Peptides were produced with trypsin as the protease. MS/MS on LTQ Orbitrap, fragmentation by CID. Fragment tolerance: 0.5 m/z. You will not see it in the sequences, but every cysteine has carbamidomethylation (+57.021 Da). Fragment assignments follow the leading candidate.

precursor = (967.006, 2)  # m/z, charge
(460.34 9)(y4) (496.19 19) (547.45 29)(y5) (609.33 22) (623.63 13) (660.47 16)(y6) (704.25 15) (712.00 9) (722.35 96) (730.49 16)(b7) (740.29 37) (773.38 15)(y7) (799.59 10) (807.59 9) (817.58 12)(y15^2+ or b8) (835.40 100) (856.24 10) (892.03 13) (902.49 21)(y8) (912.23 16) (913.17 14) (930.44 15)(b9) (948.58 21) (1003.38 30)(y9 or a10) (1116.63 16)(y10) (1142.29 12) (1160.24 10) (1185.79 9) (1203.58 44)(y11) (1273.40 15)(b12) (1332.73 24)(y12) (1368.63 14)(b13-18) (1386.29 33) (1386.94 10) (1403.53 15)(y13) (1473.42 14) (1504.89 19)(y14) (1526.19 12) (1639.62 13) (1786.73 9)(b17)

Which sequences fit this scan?
1. IADETAESLTEILSAIEK (secure, 99%)

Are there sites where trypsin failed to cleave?
None.

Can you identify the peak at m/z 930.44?
Identity of m/z 930.44: b9 - the first 9 residues (IADETAESL), charge 1+.

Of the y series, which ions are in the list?
y4, y5, y6, y7, y8, y10, y11, y12, y13 and y14.